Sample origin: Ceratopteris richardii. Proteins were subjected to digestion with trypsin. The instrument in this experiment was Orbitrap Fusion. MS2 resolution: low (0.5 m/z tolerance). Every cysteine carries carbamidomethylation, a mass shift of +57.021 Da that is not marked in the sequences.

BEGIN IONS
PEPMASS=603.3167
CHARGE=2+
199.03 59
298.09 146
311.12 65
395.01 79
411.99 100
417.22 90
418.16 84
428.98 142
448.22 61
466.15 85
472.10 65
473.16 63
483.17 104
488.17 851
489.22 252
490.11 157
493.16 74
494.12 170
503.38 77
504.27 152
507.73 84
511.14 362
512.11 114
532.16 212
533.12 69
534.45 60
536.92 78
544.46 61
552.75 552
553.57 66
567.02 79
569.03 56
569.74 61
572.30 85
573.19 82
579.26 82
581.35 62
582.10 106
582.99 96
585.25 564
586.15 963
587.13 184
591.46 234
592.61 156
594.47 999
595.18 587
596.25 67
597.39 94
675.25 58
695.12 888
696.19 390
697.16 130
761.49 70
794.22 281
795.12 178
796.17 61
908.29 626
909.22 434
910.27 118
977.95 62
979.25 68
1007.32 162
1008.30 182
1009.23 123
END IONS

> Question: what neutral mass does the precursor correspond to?
From (m/z − 1.00728) × 2 we get 1204.619 Da.

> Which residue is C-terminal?
Arginine, written R.

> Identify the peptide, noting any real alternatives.
TPVNVYNTAAR
Match probability: 99%

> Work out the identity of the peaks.
199.03 b2, 298.09 b3, 395.01 b4-NH3, 411.99 b4, 483.17 a5, 493.16 b5-H2O, 494.12 b5-NH3, 504.27 y9(2+), 511.14 b5, 512.11 b5 iso1, 532.16 y5, 533.12 y5 iso1, 552.75 y10(2+), 594.47 p-H2O(2+), 595.18 p-NH3(2+), 695.12 y6, 696.19 y6 iso1, 794.22 y7, 795.12 y7 iso1, 908.29 y8, 909.22 y8 iso1, 1007.32 y9